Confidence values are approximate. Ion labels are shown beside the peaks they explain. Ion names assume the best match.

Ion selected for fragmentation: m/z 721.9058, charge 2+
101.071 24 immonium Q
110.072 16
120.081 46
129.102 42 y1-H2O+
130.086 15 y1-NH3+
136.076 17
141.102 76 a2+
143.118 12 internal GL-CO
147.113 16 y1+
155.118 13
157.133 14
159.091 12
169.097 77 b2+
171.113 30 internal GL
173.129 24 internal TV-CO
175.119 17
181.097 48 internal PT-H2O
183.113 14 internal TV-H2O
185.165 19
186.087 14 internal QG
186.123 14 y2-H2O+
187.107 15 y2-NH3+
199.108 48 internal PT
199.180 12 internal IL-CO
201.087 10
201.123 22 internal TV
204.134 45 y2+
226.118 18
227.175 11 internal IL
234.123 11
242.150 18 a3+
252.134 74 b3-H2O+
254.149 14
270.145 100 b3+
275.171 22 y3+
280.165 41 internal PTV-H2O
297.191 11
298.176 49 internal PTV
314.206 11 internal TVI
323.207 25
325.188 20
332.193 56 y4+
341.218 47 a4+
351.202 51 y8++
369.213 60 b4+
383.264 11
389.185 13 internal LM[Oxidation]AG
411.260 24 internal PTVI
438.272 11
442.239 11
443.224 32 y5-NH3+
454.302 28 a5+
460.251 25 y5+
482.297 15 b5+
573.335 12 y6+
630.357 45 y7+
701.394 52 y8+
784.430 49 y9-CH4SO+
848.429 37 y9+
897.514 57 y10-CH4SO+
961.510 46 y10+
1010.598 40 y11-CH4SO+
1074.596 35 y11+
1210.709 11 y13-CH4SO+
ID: APTVILM[Oxidation]AGLQGAGK
Match confidence: firm, 99%
Elemental formula: C63H111N17O19S
Monoisotopic mass: 1441.7963 Da
Error: +0.5 ppm
Intensity explained: 84%
Bond coverage: 13 of 14
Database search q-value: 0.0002
Observed mass: 1441.797 Da
Order not fixed by the main ion series: A1-P2

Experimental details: Species: Synechococcus elongatus PCC 7942 = FACHB-805. The digestion used trypsin. The instrument in this experiment was Q Exactive.